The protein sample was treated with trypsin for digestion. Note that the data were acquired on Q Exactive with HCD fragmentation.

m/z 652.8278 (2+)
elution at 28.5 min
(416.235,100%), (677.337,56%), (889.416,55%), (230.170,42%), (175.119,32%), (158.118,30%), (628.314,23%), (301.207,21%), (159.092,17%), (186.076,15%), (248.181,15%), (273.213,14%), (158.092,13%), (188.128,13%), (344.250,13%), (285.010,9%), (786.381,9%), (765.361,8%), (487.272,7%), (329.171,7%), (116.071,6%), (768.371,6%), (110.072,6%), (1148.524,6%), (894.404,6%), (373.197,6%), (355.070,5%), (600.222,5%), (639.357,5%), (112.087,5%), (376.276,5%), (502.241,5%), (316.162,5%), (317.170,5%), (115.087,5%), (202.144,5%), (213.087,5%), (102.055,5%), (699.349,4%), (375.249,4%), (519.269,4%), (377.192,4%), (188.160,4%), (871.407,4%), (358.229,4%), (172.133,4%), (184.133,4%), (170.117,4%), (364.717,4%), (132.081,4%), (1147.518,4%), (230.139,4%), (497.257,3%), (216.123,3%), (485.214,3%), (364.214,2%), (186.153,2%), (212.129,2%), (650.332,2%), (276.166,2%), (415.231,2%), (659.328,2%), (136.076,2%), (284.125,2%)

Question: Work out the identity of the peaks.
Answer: 416.235: b2, 677.337: y6, 889.416: y8, 230.170: tag ion, 175.119: y1, 628.314: b4, 301.207: b1, 159.092: immonium W, 273.213: a1, 158.092: y1-NH3, 786.381: b6, 768.371: b6-H2O, 112.087: immonium R-NH3, 502.241: y4-NH3, 316.162: y3-NH3, 213.087: DP internal, 699.349: b5, 519.269: y4, 871.407: y8-H2O, 276.166: y2, 659.328: y6-H2O, 284.125: PDA internal

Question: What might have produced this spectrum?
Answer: [TMT6plex]-ADPDASWGTR (prob. 99%)

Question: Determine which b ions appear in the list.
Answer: b1, b2, b4, b5 and b6.